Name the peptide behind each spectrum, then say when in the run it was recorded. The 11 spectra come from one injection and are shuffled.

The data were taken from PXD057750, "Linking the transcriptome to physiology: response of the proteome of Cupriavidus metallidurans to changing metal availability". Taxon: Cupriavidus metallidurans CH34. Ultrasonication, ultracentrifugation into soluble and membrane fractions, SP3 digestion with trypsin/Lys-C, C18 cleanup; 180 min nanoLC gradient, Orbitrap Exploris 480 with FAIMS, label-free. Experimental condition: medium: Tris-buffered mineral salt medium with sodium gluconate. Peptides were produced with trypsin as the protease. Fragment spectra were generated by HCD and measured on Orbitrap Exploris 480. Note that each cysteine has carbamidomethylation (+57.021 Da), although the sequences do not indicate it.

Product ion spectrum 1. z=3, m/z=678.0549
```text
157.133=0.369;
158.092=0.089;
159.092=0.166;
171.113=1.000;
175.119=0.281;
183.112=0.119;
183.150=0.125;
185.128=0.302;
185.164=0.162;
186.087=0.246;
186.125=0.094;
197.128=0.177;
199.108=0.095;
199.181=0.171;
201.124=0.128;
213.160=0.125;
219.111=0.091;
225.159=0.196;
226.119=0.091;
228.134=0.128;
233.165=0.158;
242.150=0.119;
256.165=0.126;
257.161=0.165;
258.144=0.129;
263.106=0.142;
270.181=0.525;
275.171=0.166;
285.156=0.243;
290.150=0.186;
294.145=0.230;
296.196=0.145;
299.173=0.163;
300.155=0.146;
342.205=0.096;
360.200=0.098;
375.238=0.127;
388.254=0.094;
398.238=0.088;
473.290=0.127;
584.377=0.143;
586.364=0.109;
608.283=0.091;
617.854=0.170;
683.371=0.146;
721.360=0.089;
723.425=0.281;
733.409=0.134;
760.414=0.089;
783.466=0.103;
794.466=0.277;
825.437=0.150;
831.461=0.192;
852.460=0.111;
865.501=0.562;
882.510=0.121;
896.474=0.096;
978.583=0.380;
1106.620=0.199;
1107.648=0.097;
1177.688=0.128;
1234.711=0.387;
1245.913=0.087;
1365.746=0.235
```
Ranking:
1) VAVLGAGVMGAQIAAHLINAR: confident, 99%
What each peak is: int(IA-CO) 157.13, y(1)-NH3 158.09, b(2) 171.11, y(1) 175.12, int(IA) 185.13, int(VL-CO) 185.16, int(NA) 186.09, int(VL) 213.16, int(IN) 228.13, int(QI) 242.15, int(IAA) 256.17, b(3) 270.18, int(GAGV) 285.16, int(INA) 299.17, y(3) 360.20, y(4) 473.29, y(5) 586.36, y(12) 2+ 617.85, y(13) 2+ 683.37, y(6) 723.43, y(7) 794.47, y(17) 2+ 825.44, y(8) 865.50, y(9) 978.58, y(11) 1177.69, y(12) 1234.71, y(13) 1365.75
RT (min): 138.7

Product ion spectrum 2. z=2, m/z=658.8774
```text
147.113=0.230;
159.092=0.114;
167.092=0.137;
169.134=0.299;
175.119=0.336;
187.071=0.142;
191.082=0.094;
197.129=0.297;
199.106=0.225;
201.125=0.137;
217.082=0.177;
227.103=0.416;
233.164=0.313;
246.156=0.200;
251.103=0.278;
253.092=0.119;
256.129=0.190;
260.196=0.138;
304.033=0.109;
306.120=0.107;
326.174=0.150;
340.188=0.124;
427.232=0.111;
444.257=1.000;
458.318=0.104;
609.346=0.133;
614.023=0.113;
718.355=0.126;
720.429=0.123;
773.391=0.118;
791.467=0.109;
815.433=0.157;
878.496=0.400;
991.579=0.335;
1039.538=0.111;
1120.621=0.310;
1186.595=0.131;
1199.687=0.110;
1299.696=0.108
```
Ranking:
1) VPELSAFEALIK: confident, 99%
What each peak is: y(1) 147.11, a(2) 169.13, b(2) 197.13, y(2) 260.20, b(3) 326.17, int(PEL) 340.19, y(11) 2+ 609.35, y(6) 720.43, y(7) 791.47, y(8) 878.50, y(9) 991.58, b(10)-H2O 1039.54, y(10) 1120.62, y(11)-H2O 1199.69
RT (min): 136.6

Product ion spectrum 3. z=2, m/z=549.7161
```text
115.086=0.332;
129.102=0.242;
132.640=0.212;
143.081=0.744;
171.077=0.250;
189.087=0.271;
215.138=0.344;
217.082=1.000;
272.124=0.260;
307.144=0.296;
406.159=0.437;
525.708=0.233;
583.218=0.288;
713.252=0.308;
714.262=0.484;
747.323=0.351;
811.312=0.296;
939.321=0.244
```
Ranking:
1) TDAPMM(ox)ECK: probable, 90%
2) TDAPM(ox)MECK: unlikely, 10%
The peaks do not settle the modification site.
What each peak is (top candidate): y(1)-H2O 129.10, a(2) 189.09, b(2) 217.08, y(2) 307.14, y(6) 2+ 406.16, y(4) 583.22, y(5) 714.26, y(6) 811.31
RT (min): 19.8

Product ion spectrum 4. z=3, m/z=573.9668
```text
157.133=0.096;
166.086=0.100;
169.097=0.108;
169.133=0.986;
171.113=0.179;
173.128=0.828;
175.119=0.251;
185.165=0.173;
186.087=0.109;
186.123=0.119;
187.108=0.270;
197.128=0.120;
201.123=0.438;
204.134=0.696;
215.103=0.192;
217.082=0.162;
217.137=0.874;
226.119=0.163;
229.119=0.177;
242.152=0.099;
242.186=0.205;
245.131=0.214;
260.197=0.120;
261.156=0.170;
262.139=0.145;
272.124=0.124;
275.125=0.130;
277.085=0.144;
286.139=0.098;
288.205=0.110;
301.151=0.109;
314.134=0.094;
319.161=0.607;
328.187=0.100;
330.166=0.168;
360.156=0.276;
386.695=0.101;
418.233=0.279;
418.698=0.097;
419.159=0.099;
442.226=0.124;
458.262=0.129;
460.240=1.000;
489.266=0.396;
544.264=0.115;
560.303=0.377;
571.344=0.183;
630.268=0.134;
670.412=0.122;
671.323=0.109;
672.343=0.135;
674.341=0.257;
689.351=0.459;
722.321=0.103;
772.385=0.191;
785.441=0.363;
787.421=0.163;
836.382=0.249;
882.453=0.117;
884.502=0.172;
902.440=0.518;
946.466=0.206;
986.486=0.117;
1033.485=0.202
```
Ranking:
1) LKTDLVDVM(ox)EAAVDGK: confident, 99%
What each peak is: y(2)-H2O 186.12, y(2)-NH3 187.11, y(2) 204.13, int(AAV) 242.15, b(2) 242.19, int(EAA) 272.12, int(AVD) 286.14, y(3)-H2O 301.15, y(3) 319.16, int(DLV) 328.19, int(TDL) 330.17, y(8)-CH4SO 2+ 386.70, y(4) 418.23, y(8) 2+ 418.70, int(M(ox)EAA) 419.16, b(4) 458.26, y(5) 489.27, y(6) 560.30, b(5) 571.34, b(6) 670.41, y(7) 689.35, y(8)-CH4SO 772.39, b(7) 785.44, y(8) 836.38, b(8) 884.50
RT (min): 69.9

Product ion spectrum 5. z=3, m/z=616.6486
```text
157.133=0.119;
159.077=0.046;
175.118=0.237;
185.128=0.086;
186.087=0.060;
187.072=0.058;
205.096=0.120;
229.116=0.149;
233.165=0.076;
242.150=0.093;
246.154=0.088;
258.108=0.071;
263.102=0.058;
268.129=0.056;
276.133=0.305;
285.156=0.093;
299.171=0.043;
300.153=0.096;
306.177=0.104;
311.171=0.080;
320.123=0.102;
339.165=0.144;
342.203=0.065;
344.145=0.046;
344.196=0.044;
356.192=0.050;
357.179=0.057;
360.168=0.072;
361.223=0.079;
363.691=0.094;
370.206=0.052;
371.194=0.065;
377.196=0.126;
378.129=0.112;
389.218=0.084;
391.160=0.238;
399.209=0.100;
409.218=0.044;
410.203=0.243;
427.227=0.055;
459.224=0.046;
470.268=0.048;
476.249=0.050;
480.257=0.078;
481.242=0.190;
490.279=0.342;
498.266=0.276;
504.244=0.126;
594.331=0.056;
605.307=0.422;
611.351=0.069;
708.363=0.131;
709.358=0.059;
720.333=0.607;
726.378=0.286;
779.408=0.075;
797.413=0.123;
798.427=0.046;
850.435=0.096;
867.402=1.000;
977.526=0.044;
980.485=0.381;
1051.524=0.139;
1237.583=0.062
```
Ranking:
1) QGVAAAIDAALFDDLMAR: confident, 99%
What each peak is: int(AI-CO) 157.13, int(DA-CO) 159.08, y(1) 175.12, int(AI) 185.13, b(2) 186.09, int(DA) 187.07, int(ID) 229.12, int(VAA) 242.15, y(2) 246.15, int(DAA) 258.11, int(FD) 263.10, b(3)-NH3 268.13, b(3) 285.16, int(GVAA) 299.17, int(AID) 300.15, b(4)-NH3 339.17, int(DDL) 344.15, b(4) 356.19, y(3)-NH3 360.17, int(AAID) 371.19, y(3) 377.20, int(FDD) 378.13, b(5)-H2O 409.22, b(5)-NH3 410.20, b(5) 427.23, a(6) 470.27, b(6)-H2O 480.26, b(6)-NH3 481.24, y(4) 490.28, b(6) 498.27, y(5) 605.31, b(7) 611.35, b(8)-H2O 708.36, y(6) 720.33, b(8) 726.38, b(9)-H2O 779.41, b(9) 797.41, b(10)-H2O 850.44, y(7) 867.40, y(8) 980.49, y(9) 1051.52, y(11) 1237.58
RT (min): 152.2

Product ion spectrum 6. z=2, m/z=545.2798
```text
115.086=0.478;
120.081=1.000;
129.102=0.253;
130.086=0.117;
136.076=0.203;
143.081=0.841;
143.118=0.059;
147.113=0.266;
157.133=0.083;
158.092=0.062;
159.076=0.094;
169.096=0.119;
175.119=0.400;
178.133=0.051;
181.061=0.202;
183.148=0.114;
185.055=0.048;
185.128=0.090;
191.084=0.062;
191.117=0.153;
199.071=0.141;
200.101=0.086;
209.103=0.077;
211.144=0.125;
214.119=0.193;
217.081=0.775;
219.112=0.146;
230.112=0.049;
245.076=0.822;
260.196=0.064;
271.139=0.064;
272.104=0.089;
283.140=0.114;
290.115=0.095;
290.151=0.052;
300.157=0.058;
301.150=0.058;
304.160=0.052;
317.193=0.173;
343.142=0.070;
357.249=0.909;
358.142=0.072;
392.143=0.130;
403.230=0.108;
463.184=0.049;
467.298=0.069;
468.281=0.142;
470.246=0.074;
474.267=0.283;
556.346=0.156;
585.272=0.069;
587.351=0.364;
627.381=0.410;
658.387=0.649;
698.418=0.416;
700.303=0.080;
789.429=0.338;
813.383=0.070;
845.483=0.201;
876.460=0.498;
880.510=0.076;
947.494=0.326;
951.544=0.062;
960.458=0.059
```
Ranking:
1) DEFAAAQPLK: confident, 99%
What each peak is: imm F 120.08, y(1)-H2O 129.10, y(1)-NH3 130.09, y(1) 147.11, int(PL-CO) 183.15, int(FA-CO) 191.12, int(AQ) 200.10, int(PL) 211.14, a(2) 217.08, int(FA) 219.11, b(2) 245.08, y(2) 260.20, int(AAQ) 271.14, int(FAA) 290.15, y(3) 357.25, b(3) 392.14, b(4) 463.18, y(4)-H2O 467.30, y(4)-NH3 468.28, y(5) 556.35, y(6) 627.38, y(7) 698.42, y(8) 845.48
Likely co-fragmented peptide: AAASMALAVER (2+), giving b(2) 143.08, y(1) 175.12, b(3) 214.12, b(4) 301.15, y(2) 304.16, y(3) 403.23, y(4) 474.27, y(5) 587.35, y(6) 658.39, y(7) 789.43, y(8) 876.46, y(9) 947.49
RT (min): 50.9

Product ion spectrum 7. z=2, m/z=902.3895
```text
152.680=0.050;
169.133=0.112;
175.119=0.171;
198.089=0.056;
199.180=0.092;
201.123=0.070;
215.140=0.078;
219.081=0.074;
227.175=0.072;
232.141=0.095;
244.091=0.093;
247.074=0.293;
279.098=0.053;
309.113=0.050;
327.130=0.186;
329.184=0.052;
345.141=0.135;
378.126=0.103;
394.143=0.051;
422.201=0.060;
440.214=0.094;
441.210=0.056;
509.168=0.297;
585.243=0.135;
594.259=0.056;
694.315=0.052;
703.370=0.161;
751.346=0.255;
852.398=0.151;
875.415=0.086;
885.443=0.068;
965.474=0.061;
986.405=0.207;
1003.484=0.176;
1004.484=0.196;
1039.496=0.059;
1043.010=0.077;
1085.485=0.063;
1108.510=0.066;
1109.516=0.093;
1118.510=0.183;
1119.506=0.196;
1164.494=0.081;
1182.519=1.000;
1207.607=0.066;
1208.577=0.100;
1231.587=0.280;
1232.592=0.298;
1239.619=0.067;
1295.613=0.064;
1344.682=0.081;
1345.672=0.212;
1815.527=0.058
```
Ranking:
1) MDFDIPVGTAGDCYSR: confident, 99%
What each peak is: y(1) 175.12, a(2) 219.08, b(2) 247.07, int(VGTA) 329.18, b(3) 394.14, b(4) 509.17, y(4) 585.24, y(9) 986.41, y(10) 1085.49, y(11)-H2O 1164.49, y(11) 1182.52, y(12) 1295.61
Likely co-fragmented peptide: ENTIIIDGAGDASAIEGR (2+), giving y(2) 232.14, b(2) 244.09, b(3) 345.14, y(7) 703.37, y(11) 1003.48, y(12) 1118.51, y(13) 1231.59, y(14) 1344.68
RT (min): 96.4

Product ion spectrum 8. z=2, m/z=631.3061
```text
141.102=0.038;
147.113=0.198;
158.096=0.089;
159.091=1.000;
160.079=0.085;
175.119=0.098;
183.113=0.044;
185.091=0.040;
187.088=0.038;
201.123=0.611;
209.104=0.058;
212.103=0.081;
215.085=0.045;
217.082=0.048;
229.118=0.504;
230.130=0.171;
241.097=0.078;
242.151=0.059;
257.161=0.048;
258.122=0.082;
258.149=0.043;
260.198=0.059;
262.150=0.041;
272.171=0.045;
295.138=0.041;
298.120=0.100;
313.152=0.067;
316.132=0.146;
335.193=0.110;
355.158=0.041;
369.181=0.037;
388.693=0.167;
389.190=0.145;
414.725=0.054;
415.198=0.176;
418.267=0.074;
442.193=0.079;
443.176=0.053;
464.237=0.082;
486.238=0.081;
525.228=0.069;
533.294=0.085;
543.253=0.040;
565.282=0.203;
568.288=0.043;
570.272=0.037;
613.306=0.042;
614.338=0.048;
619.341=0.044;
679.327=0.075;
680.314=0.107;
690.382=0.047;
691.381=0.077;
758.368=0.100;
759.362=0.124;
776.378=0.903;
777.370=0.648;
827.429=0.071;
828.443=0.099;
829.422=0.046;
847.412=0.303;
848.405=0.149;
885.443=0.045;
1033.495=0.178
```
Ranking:
1) VEWAPNTETSK: confident, 99%
What each peak is: y(1) 147.11, imm W 159.09, a(2) 201.12, int(PN) 212.10, b(2) 229.12, int(WA-CO) 230.13, int(WA) 258.12, int(PNT-H2O) 295.14, int(PNT) 313.15, y(3) 335.19, y(7) 2+ 388.69, b(3) 415.20, int(PNTE) 442.19, y(4) 464.24, b(4) 486.24, y(5) 565.28, y(6) 679.33, b(6)-NH3 680.31, y(7)-H2O 758.37, y(7)-NH3 759.36, y(7) 776.38, y(8) 847.41, y(9) 1033.50
RT (min): 40.1

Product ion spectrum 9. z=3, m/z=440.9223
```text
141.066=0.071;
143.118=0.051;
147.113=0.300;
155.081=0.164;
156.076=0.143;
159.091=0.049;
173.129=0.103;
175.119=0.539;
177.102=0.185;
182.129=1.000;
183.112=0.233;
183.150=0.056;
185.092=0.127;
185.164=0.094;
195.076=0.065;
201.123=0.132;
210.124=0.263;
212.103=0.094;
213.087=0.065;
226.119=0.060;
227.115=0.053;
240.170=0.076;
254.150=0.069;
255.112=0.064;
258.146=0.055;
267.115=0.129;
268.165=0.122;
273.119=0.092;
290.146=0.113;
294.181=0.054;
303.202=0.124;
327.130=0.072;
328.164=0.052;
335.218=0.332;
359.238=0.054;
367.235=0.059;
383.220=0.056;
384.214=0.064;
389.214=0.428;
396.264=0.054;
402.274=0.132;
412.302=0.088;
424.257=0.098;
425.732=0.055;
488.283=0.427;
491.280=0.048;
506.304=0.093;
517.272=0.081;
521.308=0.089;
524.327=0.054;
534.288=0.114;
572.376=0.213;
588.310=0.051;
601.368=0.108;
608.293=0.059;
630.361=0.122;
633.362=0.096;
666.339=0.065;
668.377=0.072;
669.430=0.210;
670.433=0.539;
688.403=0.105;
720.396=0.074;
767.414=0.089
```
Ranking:
1) KELYVSLVVDR: confident, 99%
What each peak is: y(1) 175.12, b(2) 258.15, y(2)-NH3 273.12, y(2) 290.15, y(3) 389.21, y(4) 488.28, b(4)-NH3 517.27, b(4) 534.29, y(5) 601.37, b(5) 633.36, y(6) 688.40, b(6) 720.40
RT (min): 73.4

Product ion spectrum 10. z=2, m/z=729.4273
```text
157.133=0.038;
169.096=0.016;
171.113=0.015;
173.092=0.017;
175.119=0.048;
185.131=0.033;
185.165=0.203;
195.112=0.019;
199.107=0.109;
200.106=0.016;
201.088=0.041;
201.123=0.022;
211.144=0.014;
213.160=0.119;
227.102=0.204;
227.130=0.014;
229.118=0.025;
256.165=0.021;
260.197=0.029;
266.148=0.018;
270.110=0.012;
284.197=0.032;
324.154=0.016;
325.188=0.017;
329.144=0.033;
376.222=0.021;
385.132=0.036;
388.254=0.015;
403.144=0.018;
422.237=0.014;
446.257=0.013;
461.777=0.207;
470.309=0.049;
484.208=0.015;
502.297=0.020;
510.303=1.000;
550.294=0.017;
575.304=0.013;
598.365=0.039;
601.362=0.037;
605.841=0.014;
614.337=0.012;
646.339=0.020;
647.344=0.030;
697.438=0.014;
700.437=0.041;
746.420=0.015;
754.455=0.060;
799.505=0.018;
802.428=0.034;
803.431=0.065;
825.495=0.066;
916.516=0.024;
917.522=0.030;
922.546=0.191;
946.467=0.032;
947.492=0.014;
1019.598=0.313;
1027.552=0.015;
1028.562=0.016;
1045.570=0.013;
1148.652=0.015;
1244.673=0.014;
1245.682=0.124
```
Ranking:
1) VLPEPPAGVQPVVR: confident, 99%
What each peak is: int(PA) 169.10, y(1) 175.12, a(2) 185.17, int(PP) 195.11, int(PE-CO) 199.11, int(LP) 211.14, b(2) 213.16, int(PE) 227.10, int(PPA) 266.15, int(PEP) 324.15, int(VQP) 325.19, int(PPAGV) 422.24, y(9) 2+ 461.78, y(4) 470.31, y(10) 2+ 510.30, int(PPAGVQ) 550.29, y(5) 598.37, y(6) 697.44, y(7) 754.46, y(8) 825.50, y(9) 922.55, y(10) 1019.60
Likely co-fragmented peptide: IVAEQLGVAEADIK (2+), giving y(2) 260.20, b(3) 284.20, y(4) 446.26, y(5) 575.30, y(6) 646.34, y(8) 802.43
RT (min): 77.9

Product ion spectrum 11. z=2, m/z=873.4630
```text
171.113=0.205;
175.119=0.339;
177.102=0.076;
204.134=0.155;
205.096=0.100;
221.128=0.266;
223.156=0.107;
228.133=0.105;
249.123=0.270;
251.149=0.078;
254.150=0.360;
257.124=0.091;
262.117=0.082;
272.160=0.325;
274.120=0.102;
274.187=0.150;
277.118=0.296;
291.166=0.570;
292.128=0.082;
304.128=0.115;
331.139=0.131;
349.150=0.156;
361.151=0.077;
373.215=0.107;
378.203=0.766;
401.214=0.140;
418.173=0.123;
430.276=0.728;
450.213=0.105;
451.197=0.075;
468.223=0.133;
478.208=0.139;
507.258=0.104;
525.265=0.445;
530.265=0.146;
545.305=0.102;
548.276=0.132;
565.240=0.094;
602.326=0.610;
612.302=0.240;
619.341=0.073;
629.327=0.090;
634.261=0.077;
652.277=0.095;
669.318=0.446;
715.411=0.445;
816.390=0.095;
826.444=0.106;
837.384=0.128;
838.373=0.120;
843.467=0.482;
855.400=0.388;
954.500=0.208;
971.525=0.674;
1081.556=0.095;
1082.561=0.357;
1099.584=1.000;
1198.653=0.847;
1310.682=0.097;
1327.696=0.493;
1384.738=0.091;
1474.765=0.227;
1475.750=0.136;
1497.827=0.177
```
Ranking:
1) GLTFEVQQQLGDGVVR: confident, 99%
What each peak is: b(2) 171.11, y(1) 175.12, int(TF-CO) 221.13, int(VQ) 228.13, int(TF) 249.12, b(3)-H2O 254.15, int(QQ) 257.12, b(3) 272.16, y(2) 274.19, int(FE) 277.12, b(4)-H2O 401.21, y(4) 430.28, b(5)-H2O 530.27, y(5) 545.31, b(5) 548.28, y(6) 602.33, b(6)-H2O 629.33, y(7) 715.41, y(8)-NH3 826.44, y(8) 843.47, y(9)-NH3 954.50, y(9) 971.53, y(10)-NH3 1082.56, y(10) 1099.58, y(11) 1198.65, y(12) 1327.70, y(13) 1474.77
RT (min): 98.9